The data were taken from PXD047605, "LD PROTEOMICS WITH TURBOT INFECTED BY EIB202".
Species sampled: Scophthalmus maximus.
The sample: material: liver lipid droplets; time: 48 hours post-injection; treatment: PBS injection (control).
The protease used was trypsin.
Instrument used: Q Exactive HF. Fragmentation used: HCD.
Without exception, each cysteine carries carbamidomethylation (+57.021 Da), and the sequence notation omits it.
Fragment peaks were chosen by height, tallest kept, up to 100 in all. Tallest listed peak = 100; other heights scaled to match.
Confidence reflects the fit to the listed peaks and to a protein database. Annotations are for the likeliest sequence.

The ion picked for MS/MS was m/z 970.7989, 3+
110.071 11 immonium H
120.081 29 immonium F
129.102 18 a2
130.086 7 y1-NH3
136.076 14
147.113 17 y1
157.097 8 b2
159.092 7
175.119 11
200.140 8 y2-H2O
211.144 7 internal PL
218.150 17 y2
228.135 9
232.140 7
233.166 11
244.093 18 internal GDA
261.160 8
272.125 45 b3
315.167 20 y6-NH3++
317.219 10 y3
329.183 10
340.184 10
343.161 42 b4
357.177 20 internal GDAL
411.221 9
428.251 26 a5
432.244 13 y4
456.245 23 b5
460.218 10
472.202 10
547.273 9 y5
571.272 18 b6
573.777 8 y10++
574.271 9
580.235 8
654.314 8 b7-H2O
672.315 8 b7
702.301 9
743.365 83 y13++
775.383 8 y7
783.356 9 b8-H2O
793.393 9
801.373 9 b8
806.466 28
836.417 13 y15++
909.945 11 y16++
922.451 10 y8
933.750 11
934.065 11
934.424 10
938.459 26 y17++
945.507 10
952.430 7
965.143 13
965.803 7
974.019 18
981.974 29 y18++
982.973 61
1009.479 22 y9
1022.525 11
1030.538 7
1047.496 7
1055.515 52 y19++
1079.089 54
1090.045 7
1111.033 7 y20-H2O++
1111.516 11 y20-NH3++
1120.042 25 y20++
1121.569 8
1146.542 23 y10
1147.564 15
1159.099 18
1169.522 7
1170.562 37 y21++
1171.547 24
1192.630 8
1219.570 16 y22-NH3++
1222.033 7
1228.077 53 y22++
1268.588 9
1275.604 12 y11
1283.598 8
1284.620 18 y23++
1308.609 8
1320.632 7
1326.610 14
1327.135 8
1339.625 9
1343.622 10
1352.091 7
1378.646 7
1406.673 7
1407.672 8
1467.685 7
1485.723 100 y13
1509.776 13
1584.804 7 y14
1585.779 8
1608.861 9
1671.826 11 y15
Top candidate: VGDALDTEFSGFSVPLEHSFEVDDVAK
Probability: 0.99
Mods: none; Chemical formula: C130H192N30O46; Backbone bonds with an ion: 23 of 26; Observed mass: 2909.375 Da; Stretches of unproven order: V1-G2, P15-L16, E21-V22